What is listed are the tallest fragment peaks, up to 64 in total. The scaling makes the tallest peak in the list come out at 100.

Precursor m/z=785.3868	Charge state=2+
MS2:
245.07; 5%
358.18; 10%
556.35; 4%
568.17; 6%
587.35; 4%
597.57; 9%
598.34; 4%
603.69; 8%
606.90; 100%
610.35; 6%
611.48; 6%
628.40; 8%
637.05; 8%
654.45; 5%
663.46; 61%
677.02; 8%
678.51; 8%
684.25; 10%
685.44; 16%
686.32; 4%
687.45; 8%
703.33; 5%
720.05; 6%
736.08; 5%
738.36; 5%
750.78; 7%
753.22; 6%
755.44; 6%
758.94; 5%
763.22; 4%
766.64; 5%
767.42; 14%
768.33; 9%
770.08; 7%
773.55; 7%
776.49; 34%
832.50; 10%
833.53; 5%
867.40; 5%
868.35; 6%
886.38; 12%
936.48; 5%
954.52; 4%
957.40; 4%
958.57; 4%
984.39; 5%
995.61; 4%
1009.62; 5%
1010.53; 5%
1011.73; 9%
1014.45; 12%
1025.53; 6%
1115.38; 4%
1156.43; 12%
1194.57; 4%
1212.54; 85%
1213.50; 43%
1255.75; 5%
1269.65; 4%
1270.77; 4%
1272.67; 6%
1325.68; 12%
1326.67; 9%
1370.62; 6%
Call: MILPTGASSFSEAMK (prob. 0.99)
PTMs: none | Theoretical neutral mass: 1568.7579 Da | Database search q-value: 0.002 | Protein: phosphopyruvate hydratase (KP509_31G055000, A0A8T2QYW8) | Position in protein: 176-190 | Observed mass: 1568.759 Da
Peak labels:
886.38 → y8
957.40 → y9
1014.45 → y10
1212.54 → y12
606.90 → y12 2+
1325.68 → y13
663.46 → y13 2+
245.07 → b2
358.18 → b3
556.35 → b5
684.25 → b7
868.35 → y8-H2O
1194.57 → y12-H2O
776.49 → precursor-H2O 2+
1213.50 → y12 isotope
1326.67 → y13 isotope

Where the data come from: The sample comes from Ceratopteris richardii. Experimental condition: run type: fraction series; material: frond extract; extract: native extract, size exclusion chromatography. The proteins were cleaved with trypsin. Acquisition was done on Orbitrap Fusion. MS2 resolution: low (0.5 m/z tolerance).